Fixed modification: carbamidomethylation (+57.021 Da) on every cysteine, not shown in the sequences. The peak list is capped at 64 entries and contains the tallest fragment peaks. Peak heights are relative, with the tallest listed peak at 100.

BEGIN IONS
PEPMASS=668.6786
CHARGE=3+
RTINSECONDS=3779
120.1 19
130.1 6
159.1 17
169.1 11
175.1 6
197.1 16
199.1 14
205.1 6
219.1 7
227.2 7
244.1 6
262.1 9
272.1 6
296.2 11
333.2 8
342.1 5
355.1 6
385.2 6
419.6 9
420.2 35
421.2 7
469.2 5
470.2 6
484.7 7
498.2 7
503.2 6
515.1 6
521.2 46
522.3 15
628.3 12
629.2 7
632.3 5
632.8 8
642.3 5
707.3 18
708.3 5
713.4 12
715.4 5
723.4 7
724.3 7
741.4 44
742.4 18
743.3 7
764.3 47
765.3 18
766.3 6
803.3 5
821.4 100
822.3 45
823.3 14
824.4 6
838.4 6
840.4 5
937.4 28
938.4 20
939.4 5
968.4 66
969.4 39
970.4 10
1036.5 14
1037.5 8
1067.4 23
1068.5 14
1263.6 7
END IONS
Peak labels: 821.4 is y8, 968.4 is y9, 764.3 is y7, 521.2 is y5, 822.3 is y8 isotope, 741.4 is b7, 969.4 is y9 isotope, 420.2 is y4, 937.4 is b9, 1067.4 is y10, 938.4 is b9 isotope, 120.1 is immonium F, 765.3 is y7 isotope, 707.3 is y6, 159.1 is immonium W, 522.3 is y5 isotope, 1036.5 is b10, 199.1 is a2, 1068.5 is y10 isotope, 713.4 is a7, 262.1 is y2, 419.6 is b8²⁺, 333.2 is y3, 1037.5 is b10 isotope, 723.4 is b7-H2O, 421.2 is y4 isotope, 484.7 is y9²⁺, 1263.6 is y12, 227.2 is b2, 838.4 is b8, 244.1 is y2-H2O, 503.2 is y5-H2O, 175.1 is y1, 470.2 is b4, 803.3 is y8-H2O, 708.3 is y6 isotope, 469.2 is b9²⁺, 632.3 is y12²⁺, 642.3 is b6, 342.1 is b3
Top hit: LIDQDGVPVVFGGWTSASR
P(correct): 99%
PTMs: none | Chemical formula: C90H138N24O28 | Mass error: +1.4 ppm | Matched intensity: 79% | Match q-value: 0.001 | Observed mass: 2003.014 Da | Stretches of unproven order: D5-G6

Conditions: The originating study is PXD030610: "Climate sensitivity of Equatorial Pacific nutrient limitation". Cleavage enzyme: trypsin. Acquisition instrument: Orbitrap Fusion. MS2 resolution: low (0.5 m/z tolerance).